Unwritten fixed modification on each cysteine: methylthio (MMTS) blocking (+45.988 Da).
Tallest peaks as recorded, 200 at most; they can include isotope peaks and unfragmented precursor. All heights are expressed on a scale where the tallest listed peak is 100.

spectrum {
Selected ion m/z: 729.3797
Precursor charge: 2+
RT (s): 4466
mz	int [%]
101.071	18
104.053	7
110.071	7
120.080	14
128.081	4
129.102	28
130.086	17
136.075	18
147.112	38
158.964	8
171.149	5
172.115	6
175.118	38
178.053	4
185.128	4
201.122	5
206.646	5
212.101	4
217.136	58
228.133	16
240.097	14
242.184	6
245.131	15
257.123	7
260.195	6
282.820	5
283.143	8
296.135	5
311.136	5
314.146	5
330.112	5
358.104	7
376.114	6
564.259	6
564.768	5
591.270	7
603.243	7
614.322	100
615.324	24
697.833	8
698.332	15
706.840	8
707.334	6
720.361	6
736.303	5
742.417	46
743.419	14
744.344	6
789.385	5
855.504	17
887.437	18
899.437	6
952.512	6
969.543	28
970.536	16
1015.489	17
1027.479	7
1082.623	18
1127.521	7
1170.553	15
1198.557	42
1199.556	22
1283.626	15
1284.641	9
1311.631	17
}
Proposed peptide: YFNYRPTNAAIK - fairly confident, 90%
Modifications: none; Formula: C68H100N18O18; Precursor error: -1.0 ppm; Explained intensity: 27%; Backbone bonds with an ion: 5 of 11; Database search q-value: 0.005; Source protein: Manganese transporter SMF1 (SMF1, P38925); Protein's organism: Saccharomyces cerevisiae
Ions assigned: 120.080 is F immonium | 129.102 is y1-H2O | 130.086 is y1-NH3 | 136.075 is Y immonium | 147.112 is y1 | 242.184 is y2-H2O | 257.123 is NAA internal | 260.195 is y2 | 283.143 is a2 | 311.136 is b2 | 564.259 is b9(2+) | 591.270 is b10-NH3(2+) | 744.344 is b5 | 1127.521 is b9 | 1198.557 is b10 | 1199.556 is b10 isotope | 1311.631 is b11

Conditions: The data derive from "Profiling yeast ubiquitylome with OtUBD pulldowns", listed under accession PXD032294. Sample species: Saccharomyces cerevisiae. Sample conditions: material: whole cell lysate, affinity pulldown eluate; medium: YPD; time: mid-exponential phase. Peptides were produced with trypsin as the protease. Source instrument: Q Exactive.